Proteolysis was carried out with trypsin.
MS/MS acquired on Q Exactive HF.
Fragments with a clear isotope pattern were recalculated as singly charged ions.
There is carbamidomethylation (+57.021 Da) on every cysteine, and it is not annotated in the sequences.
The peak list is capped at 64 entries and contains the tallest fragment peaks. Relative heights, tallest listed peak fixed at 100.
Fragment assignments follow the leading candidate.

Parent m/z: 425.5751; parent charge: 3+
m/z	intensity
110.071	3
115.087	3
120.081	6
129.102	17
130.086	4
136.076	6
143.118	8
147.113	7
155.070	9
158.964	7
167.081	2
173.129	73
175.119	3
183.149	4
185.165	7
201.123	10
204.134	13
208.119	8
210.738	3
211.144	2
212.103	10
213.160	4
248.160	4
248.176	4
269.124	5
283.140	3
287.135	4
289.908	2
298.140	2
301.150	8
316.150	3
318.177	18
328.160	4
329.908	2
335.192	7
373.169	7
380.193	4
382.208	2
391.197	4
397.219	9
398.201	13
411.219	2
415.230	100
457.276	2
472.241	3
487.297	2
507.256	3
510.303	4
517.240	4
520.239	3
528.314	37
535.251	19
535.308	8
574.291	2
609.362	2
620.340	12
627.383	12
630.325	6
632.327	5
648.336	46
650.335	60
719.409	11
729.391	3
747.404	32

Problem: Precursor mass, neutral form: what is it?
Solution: The neutral mass is 1273.703 Da, from (m/z − 1.00728) × 3.

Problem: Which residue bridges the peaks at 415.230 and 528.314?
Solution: The gap equals 113.084 and corresponds to leucine or isoleucine (L/I), which has a residue mass of 113.084.

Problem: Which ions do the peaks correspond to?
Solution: [(120.08, "F immonium"), (129.10, "y1-H2O"), (130.09, "y1-NH3"), (147.11, "y1"), (183.15, "internal-LP-CO"), (185.17, "internal-LV-CO"), (204.13, "y2"), (208.12, "y4(2+)"), (211.14, "internal-LP"), (212.10, "internal-PN"), (213.16, "internal-LV"), (248.18, "a2"), (269.12, "internal-PNG"), (301.15, "y3-NH3"), (318.18, "y3"), (373.17, "internal-DSGL"), (382.21, "internal-LPNG"), (391.20, "b3"), (397.22, "y4-H2O"), (398.20, "y4-NH3"), (415.23, "y4"), (507.26, "a5"), (517.24, "b5-H2O"), (528.31, "y5"), (535.25, "b5"), (620.34, "a6"), (627.38, "y6"), (630.33, "b6-H2O"), (648.34, "b6"), (719.41, "a7"), (729.39, "b7-H2O"), (747.40, "b7")]

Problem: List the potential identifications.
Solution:
#1 KFDSGLVLPNGK: 99%

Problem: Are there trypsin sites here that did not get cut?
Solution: 1 found, after K1.

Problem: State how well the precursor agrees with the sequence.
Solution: That is an error of +0.3 ppm, since the calculated m/z is 425.5750.

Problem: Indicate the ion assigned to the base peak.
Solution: m/z 415.230 is assigned as y4, that is, the last 4 residues (PNGK), charge 1+.